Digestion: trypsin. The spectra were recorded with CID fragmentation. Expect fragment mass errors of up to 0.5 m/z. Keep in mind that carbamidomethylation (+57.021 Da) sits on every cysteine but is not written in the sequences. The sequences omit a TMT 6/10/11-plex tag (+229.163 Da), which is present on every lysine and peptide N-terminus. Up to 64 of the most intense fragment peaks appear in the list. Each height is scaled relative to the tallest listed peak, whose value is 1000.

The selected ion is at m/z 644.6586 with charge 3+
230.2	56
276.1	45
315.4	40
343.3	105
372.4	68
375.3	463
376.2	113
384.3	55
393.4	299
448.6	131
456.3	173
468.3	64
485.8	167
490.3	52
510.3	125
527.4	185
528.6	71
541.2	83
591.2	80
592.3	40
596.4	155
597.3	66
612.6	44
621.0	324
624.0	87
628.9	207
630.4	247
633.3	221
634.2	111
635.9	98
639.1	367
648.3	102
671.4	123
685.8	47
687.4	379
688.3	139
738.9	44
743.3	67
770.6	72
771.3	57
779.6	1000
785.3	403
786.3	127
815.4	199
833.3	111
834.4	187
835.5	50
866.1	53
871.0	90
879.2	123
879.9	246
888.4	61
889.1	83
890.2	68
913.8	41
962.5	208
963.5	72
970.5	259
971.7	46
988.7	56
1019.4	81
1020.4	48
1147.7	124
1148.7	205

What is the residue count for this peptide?
Number of residues: 15.

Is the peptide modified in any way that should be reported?
No, none to report.

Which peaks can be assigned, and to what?
375.3: y3
490.3: y4
591.2: y5
648.3: y6
785.3: y7
393.4: y7++
970.5: y9
485.8: y9++
738.9: y13++
343.3: b1
456.3: b2
527.4: b3
687.4: b4
834.4: b5
962.5: b6
1019.4: b7
510.3: b7++
1147.7: b8
671.4: b10++
779.6: b12++
815.4: b13++
879.9: b14++
630.4: y6-H2O
384.3: y7-H2O++
376.2: y3 isotope
592.3: y5 isotope
688.3: b4 isotope
786.3: y7 isotope
835.5: b5 isotope
963.5: b6 isotope
971.7: y9 isotope
1020.4: b7 isotope

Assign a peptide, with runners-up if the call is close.
LIACFQGQHGTDAER
Confidence: 0.99
Competing matches: none found

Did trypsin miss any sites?
No, none.

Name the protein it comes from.
Rho GTPase-activating protein 17 (Arhgap17, Q3UIA2, Mus musculus), residues 50 to 64.

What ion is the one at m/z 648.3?
m/z 648.3 is labelled y6, which refers to the last 6 residues (GTDAER), charge 1+.

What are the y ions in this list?
y3, y4, y5, y6, y7, y9 and y13.